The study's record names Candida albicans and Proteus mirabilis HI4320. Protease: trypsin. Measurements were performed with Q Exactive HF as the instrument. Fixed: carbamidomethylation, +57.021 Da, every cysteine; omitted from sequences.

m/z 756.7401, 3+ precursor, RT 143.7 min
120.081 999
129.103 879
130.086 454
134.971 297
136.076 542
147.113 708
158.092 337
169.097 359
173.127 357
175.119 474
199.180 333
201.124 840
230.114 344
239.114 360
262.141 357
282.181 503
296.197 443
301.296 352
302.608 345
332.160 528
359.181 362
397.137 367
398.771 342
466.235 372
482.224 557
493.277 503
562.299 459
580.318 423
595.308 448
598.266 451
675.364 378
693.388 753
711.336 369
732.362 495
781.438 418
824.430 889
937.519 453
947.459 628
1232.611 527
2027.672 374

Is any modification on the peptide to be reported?
None to report.

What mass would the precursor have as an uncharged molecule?
It is 2267.198 Da, since (m/z − 1.00728) × 3 gives that value.

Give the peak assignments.
- 129.103: y1-H2O
- 130.086: y1-NH3
- 136.076: Imm-Y
- 147.113: y1
- 173.127: SL-CO internal
- 199.180: a2
- 201.124: SL internal
- 239.114: TH internal
- 262.141: y2
- 482.224: y4
- 493.277: b4
- 562.299: b5-H2O
- 580.318: b5
- 595.308: y5
- 693.388: b6
- 732.362: y6
- 824.430: b7
- 937.519: b8
- 947.459: y8
- 1232.611: y11

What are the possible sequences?
LLHESLMLVTALNTHIGYDK
ID confidence: 99%

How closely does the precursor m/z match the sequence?
The error is 0.0 ppm, given a calculated m/z of 756.7401.

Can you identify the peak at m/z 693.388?
The peak at m/z 693.388 is assigned to b6, which represents the first 6 residues (LLHESL), charge 1+.

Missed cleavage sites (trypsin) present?
No, none.

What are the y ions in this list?
y1, y2, y4, y5, y6, y8 and y11.